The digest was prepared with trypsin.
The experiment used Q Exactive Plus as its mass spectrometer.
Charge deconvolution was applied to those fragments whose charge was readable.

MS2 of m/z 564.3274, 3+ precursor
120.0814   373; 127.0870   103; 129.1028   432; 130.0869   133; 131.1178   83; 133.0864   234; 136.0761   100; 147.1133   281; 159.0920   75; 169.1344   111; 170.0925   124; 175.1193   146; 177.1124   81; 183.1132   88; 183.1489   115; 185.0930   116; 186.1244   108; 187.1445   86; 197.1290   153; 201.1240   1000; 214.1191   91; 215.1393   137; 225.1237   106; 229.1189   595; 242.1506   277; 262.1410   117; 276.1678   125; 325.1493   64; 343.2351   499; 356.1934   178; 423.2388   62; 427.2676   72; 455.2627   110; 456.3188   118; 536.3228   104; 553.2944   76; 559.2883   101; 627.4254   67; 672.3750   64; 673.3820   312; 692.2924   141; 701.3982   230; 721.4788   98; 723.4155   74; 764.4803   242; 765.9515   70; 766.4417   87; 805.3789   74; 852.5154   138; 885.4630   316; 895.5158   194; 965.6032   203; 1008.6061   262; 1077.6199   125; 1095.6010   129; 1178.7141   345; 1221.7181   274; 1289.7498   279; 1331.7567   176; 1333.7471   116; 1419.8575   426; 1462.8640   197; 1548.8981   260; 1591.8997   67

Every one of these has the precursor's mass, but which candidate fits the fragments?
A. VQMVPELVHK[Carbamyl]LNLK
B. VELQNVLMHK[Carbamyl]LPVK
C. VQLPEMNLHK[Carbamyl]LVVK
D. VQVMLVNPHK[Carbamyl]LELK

B; VELQNVLMHK[Carbamyl]LPVK. Counting the matched b and y ions gives 2 for A, 11 for B, 2 for C and 2 for D.

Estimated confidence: 90%
Annotated peaks:
y1 147.1133
y3 343.2351
y4 456.3188
y5 627.4254
y6 764.4803
y7 895.5158
y8 1008.6061
y10 1221.7181
y12 1462.8640
y13 1591.8997
b2 229.1189
y1-H2O 129.1028
y1-NH3 130.0869
y12-NH3²⁺ 723.4155
a2 201.1240
internal LQN 356.1934
internal LQNV 455.2627
internal LMHK[Carbamyl] 553.2944